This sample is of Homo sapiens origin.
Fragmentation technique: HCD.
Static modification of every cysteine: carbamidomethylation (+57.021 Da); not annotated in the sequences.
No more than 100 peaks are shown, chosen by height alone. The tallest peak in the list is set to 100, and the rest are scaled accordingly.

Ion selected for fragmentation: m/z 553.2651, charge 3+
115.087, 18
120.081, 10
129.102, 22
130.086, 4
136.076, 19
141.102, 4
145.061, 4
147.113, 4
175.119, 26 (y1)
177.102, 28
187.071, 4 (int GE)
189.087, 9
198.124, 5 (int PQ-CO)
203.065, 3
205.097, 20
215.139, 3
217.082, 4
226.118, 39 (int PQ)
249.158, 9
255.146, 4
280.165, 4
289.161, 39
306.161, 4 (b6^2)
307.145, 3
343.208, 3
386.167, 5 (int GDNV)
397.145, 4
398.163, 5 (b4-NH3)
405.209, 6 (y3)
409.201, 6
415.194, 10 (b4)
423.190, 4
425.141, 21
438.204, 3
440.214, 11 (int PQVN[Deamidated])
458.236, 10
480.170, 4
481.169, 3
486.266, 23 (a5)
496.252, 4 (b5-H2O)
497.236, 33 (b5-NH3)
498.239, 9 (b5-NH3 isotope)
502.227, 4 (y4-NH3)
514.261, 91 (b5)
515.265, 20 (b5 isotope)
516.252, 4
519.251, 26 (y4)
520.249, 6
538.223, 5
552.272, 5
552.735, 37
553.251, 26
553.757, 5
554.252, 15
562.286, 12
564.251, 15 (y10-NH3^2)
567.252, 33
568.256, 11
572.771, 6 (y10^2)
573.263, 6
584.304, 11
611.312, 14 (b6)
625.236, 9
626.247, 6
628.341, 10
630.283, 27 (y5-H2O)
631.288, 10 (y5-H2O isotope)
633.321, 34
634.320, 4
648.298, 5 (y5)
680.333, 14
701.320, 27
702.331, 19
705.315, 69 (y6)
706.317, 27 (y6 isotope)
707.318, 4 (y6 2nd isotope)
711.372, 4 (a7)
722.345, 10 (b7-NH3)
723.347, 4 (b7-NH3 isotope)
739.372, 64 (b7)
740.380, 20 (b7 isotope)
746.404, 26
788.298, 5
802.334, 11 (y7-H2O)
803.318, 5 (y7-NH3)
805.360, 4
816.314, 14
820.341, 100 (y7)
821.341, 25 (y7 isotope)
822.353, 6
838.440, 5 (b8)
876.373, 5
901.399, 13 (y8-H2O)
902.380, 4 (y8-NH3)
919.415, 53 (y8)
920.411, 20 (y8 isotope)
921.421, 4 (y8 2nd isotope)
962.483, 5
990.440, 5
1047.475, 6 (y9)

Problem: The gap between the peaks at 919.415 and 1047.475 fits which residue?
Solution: The gap amounts to 128.060; the matching residue is glutamine (Q) at residue mass 128.059.

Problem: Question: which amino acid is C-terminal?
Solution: Arginine, written R.

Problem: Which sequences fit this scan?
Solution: KGDNVPQVN[Deamidated]GENTER [0.99]

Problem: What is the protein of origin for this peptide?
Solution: SR-related and CTD-associated factor 8 (SCAF8, Q9UPN6), residues 1207 to 1221.

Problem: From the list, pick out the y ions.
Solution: y1, y3, y4, y5, y6, y7, y8, y9 and y10.